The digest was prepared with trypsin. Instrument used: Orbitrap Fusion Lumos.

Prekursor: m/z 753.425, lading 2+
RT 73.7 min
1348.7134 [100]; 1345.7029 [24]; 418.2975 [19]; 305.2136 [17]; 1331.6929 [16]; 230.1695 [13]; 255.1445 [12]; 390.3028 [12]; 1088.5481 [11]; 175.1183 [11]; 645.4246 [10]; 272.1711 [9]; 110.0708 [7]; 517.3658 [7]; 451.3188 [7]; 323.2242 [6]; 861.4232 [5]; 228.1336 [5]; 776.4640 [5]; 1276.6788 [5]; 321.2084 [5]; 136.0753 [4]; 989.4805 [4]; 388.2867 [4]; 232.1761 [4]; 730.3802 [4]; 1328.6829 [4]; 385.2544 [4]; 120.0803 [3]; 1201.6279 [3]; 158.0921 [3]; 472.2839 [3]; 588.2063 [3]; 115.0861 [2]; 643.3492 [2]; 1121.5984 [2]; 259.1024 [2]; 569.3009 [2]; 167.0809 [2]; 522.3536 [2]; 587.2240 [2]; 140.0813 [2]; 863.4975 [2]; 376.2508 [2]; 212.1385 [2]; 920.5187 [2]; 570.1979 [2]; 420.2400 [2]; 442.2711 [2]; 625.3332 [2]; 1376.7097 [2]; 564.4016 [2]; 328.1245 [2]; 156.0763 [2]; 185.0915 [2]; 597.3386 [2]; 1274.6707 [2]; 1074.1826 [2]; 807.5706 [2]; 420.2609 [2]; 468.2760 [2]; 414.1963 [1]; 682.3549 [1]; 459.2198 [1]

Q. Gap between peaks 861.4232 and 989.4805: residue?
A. The spacing comes out at 128.0573. That corresponds to glutamine (Q), residue mass 128.0586.

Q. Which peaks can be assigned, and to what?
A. 158.0921: y1-NH3, 175.1183: y1, 255.1445: y2-NH3, 259.1024: internal SGN, 272.1711: y2, 305.2136: cleaved tag, 385.2544: y3, 390.3028: a1, 418.2975: b1, 472.2839: y4, 517.3658: b2, 569.3009: y5-NH3, 643.3492: y6, 645.4246: b3, 730.3802: y7, 776.4640: b4, 861.4232: y8, 863.4975: b5, 920.5187: b6, 989.4805: y9, 1088.5481: y10, 1121.5984: b8

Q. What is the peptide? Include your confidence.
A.
1. (+304.21)-IVQMSGNSLPR - 0.99

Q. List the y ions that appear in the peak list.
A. y1, y2, y3, y4, y6, y7, y8, y9 and y10.

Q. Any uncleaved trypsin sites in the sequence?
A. Zero.

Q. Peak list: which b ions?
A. b1, b2, b3, b4, b5, b6 and b8.

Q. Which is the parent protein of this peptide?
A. SAFB-like transcription modulator (Sltm, Q8CH25), residues 1004 to 1014.